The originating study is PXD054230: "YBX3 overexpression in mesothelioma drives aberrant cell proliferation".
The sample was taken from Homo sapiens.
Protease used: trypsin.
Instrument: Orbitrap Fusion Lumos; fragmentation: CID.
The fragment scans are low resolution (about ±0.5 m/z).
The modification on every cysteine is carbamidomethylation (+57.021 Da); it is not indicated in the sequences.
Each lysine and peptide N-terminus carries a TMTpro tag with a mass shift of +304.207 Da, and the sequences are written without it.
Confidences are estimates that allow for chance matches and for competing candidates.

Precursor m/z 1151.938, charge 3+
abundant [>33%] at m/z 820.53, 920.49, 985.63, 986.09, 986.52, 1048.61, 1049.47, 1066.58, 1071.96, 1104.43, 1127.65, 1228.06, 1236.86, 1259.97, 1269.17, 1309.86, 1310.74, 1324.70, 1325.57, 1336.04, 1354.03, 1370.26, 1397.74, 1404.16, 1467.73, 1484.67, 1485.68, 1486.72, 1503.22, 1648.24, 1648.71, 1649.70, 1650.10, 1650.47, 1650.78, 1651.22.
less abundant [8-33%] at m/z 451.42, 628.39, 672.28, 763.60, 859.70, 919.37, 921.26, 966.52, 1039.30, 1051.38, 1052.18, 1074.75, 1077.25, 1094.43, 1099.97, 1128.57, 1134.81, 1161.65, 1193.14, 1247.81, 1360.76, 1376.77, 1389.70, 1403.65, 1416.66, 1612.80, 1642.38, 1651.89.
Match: EGILSDEIYCPPETAVLLGSYAVQAK + a sodium ion in place of a proton (+21.982 Da) (site open) 0.40
Observed mass: 3452.792 Da
Annotated peaks: {"y16++": 985.63, "y10": 1354.03, "y8": 1127.65, "y21++": 1325.57, "b9": 1324.70, "b10": 1484.67, "b7": 1048.61, "y5": 820.53, "y1": 451.42, "b16++": 1051.38, "b6": 919.37, "y8 M+1": 1128.57, "b8": 1161.65, "y23-H2O++": 1416.66}